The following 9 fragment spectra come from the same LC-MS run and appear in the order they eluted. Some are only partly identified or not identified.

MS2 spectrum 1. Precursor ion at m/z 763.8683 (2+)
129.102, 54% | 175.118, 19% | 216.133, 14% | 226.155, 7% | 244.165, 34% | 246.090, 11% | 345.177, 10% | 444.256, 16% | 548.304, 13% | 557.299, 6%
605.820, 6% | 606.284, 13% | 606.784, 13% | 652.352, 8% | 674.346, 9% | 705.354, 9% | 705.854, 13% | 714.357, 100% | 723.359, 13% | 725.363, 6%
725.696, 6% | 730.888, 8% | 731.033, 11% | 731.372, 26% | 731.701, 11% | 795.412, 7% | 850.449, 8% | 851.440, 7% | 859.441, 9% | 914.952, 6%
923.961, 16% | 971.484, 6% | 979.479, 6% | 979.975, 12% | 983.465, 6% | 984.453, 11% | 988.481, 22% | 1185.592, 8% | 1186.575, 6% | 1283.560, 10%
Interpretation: MNLSKS[Phospho]PTKTDPK (prob. 35%); or MNLSKSPTKT[Phospho]DPK (prob. 10%); or MNLS[Phospho]KSPTKTDPK (prob. 10%)
Matched peaks for the first candidate: 129.10 -> y1-H2O; 244.17 -> y2; 246.09 -> b2; 1283.56 -> b11; 1185.59 -> b11-H3PO4; 226.16 -> y2-H2O

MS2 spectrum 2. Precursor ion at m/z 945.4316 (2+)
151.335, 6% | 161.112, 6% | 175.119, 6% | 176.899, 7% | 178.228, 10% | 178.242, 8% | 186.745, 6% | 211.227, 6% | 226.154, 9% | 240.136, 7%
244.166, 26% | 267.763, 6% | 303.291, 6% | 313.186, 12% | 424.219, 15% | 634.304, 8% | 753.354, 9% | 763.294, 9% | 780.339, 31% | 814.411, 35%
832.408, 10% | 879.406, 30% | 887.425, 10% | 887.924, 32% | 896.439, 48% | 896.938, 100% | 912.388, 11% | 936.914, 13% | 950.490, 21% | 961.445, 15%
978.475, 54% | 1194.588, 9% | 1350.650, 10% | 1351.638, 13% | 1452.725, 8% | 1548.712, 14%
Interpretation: NHREQDVVPFQES[Phospho]PK (prob. 90%)
Monoisotopic mass: 1888.8469 Da
Mass error: +0.9 ppm
Species: Mus musculus
Residues the ladder does not order: N1-D6, P9-Q11, E12-S13, P14-K15
Matched peaks: 896.94 -> p-H3PO4²⁺+i; 978.48 -> b8; 896.44 -> p-H3PO4²⁺; 814.41 -> y7-H3PO4; 780.34 -> b6; 879.41 -> b7; 244.17 -> y2; 961.45 -> b8-NH3; 1548.71 -> b13-H3PO4; 936.91 -> p-NH3²⁺; 313.19 -> y3-H3PO4; 912.39 -> y7; 1350.65 -> b11; 226.15 -> y2-H2O

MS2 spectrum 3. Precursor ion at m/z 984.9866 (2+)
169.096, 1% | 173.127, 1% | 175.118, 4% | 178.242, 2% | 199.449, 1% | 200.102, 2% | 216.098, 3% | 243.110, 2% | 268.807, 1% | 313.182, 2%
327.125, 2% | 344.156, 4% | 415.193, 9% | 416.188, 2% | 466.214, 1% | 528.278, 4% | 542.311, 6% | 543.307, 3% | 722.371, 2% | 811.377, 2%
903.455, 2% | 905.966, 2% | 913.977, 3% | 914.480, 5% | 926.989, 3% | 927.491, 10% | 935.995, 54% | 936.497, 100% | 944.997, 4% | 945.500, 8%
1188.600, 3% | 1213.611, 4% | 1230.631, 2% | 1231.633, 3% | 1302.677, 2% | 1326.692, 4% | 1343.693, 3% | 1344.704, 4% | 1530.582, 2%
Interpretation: TNQAILSQLYQS[Phospho]PNRR (prob. 65%); or TNQAILS[Phospho]QLYQSPNRR (prob. 20%)
Species: Mus musculus
Matched peaks for the first candidate: 936.50 -> p-H3PO4²⁺+i; 936.00 -> p-H3PO4²⁺; 415.19 -> b4; 542.31 -> y4; 344.16 -> b3; 175.12 -> y1; 528.28 -> b5; 1231.63 -> y10-H3PO4+i; 216.10 -> b2; 1230.63 -> y10-H3PO4; 327.13 -> b3-NH3

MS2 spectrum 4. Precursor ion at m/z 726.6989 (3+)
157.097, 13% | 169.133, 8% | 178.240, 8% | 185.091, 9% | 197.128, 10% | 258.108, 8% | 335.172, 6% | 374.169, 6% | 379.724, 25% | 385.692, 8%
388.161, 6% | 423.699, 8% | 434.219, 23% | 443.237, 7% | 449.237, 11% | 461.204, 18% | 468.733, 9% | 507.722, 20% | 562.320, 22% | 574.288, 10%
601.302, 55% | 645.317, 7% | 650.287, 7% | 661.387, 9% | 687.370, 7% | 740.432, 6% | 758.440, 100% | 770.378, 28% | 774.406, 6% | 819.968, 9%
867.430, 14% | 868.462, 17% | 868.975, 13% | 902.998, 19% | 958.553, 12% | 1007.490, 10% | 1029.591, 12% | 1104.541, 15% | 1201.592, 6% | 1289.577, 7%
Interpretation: SSTPS[Phospho]PERQVASIPVLSGGTK (prob. 80%); or SST[Phospho]PSPERQVASIPVLSGGTK (prob. 5%)
Species: Mus musculus
Matched peaks for the first candidate: 758.44 -> y8; 379.72 -> y8²⁺; 562.32 -> y6; 903.00 -> y18-H3PO4²⁺; 958.55 -> y10; 1029.59 -> y11; 449.24 -> y5; 1007.49 -> b20-H2O²⁺; 197.13 -> int(PV); 661.39 -> y7; 819.97 -> y16²⁺; 169.13 -> int(PV-CO); 258.11 -> b3-H2O; 740.43 -> y8-H2O

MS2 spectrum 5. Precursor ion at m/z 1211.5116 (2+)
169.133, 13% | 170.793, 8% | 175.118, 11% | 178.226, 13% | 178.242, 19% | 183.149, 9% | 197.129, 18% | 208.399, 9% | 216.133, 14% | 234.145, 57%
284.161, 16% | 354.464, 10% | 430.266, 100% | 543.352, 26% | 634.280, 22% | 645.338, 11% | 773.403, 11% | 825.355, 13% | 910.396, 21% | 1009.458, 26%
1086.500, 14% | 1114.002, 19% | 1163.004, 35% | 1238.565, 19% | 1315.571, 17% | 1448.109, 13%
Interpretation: KGGEFDEFVNDDT[Phospho]DDDLPVSK (prob. 90%)
Monoisotopic mass: 2420.9897 Da
Mass error: +7.8 ppm
Species: Mus musculus
Residues the ladder does not order: K1-D6, E7-F8, N10-D14, P18-V19, S20-K21
Matched peaks: 430.27 -> y4; 234.15 -> y2; 1009.46 -> b9; 543.35 -> y5; 634.28 -> b6; 910.40 -> b8; 197.13 -> int(PV); 1315.57 -> y12-H3PO4; 284.16 -> int(PVS); 1086.50 -> y10-H3PO4; 216.13 -> y2-H2O; 169.13 -> int(PV-CO); 773.40 -> y7

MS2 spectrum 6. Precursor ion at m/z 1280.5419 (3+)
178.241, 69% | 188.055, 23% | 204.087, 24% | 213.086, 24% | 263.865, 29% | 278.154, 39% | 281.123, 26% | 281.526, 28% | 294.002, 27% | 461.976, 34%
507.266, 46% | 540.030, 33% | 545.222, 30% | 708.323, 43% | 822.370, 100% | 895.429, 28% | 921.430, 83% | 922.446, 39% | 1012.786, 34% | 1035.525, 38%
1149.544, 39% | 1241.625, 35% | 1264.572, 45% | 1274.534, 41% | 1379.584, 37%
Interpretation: QTSDSS[Phospho]VGVNHVSSTTSLGEDYEDDDLVNSDEVMK (prob. 15%); or QTSDS[Phospho]SVGVNHVSSTTSLGEDYEDDDLVNSDEVMK (prob. 10%); or QTS[Phospho]DSSVGVNHVSSTTSLGEDYEDDDLVNSDEVMK (prob. 10%); or QTSDSSVGVNHVSSTTS[Phospho]LGEDYEDDDLVNSDEVMK (prob. 5%)
Matched peaks for the first candidate: 822.37 -> y7; 921.43 -> y8; 1264.57 -> y11; 708.32 -> y6; 1274.53 -> p-H2O³⁺; 278.15 -> y2; 1149.54 -> y10; 1379.58 -> y12; 213.09 -> b2-NH3

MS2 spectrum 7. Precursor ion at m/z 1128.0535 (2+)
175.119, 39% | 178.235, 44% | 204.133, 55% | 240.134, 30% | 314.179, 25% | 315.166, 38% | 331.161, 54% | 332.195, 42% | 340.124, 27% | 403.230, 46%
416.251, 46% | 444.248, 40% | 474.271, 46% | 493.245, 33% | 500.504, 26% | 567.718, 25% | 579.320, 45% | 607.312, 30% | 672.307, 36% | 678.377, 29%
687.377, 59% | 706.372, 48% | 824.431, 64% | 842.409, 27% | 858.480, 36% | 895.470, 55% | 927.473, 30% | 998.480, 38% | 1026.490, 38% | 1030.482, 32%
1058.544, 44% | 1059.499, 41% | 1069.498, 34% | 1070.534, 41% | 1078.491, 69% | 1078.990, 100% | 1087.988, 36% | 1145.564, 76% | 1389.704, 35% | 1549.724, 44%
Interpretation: KSDIYVC[Carbamidomethyl]MISYAHNVAAQGK (prob. 99%)
Monoisotopic mass: 2254.0875 Da
Mass error: +2.2 ppm
Species: Mus musculus
Residues the ladder does not order: K1-D3, M8-I9, N14-V15, G19-K20
Matched peaks: 1145.56 -> y11; 824.43 -> y8; 687.38 -> y7; 895.47 -> y9; 204.13 -> y2; 331.16 -> b3; 706.37 -> b6; 403.23 -> y4; 416.25 -> a4; 474.27 -> y5; 1549.72 -> y14; 1058.54 -> y10; 332.20 -> y3; 444.25 -> b4; 315.17 -> y3-NH3; 1026.49 -> b18²⁺; 672.31 -> b11-NH3²⁺; 1389.70 -> y13; 607.31 -> b5

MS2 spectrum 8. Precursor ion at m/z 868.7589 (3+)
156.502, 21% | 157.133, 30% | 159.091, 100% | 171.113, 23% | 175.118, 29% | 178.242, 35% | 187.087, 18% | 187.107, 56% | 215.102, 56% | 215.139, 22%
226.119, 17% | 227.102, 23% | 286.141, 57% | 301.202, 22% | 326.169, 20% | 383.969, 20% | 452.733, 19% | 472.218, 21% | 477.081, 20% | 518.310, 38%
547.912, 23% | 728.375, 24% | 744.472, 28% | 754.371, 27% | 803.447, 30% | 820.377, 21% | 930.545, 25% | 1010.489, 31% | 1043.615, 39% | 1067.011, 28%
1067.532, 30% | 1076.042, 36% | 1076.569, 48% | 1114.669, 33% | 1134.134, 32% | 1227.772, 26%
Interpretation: DVAWLGDC[Carbamidomethyl]DQGC[Carbamidomethyl]LALADLLGWKK (prob. 90%)
Monoisotopic mass: 2603.2512 Da
Mass error: +1.4 ppm
Species: Mus musculus
Residues the ladder does not order: D1-V2, G6-L13, A16-D17, G20-K23
Matched peaks: 159.09 -> imm(W); 286.14 -> b3; 215.10 -> b2; 187.11 -> a2; 1043.62 -> y9; 518.31 -> y4; 1114.67 -> y10; 1010.49 -> y18²⁺; 1067.01 -> y19²⁺; 744.47 -> y6; 930.55 -> y8; 171.11 -> int(VA); 472.22 -> b4

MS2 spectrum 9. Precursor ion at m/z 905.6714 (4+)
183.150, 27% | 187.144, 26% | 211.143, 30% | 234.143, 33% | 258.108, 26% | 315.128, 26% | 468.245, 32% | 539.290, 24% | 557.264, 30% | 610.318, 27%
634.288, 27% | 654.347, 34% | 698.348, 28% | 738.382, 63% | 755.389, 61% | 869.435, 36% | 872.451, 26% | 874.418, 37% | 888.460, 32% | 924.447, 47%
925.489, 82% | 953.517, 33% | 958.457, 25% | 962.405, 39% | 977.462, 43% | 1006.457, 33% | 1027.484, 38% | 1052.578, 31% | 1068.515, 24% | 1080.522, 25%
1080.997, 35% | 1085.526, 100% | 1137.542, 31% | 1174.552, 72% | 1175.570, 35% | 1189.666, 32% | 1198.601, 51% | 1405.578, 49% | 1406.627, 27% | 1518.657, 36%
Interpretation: [Acetyl]-ADIKNNPEYSSFFGVMGASSAMVFSAMGAAYGTAK (prob. 90%)
Monoisotopic mass: 3618.6469 Da
Mass error: +2.6 ppm
Residues the ladder does not order: A1-N5, P7-E8, Y9-S10, S11-F24, S25-A26, G28-A29, Y31-K35
Matched peaks: 1174.55 -> b10; 738.38 -> y8; 924.45 -> b8; 977.46 -> b18-NH3²⁺; 1027.48 -> y11; 1518.66 -> y30²⁺; 869.44 -> y9; 698.35 -> b6; 610.32 -> y6; 539.29 -> y5

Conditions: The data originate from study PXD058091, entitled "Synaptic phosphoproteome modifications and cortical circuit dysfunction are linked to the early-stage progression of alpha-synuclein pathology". Sample: Mus musculus. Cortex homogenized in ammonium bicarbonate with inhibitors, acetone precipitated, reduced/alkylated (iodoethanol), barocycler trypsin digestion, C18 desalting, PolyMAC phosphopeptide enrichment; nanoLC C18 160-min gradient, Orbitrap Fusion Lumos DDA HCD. The sample: strain: C57; material: sensorimotor cortex homogenate; treatment: alpha-synuclein preformed fibrils; time: 3 months post-injection; extract: phosphopeptide enrichment (PolyMAC). enzyme=trypsin. Instrument: Orbitrap Fusion Lumos; fragmentation: HCD.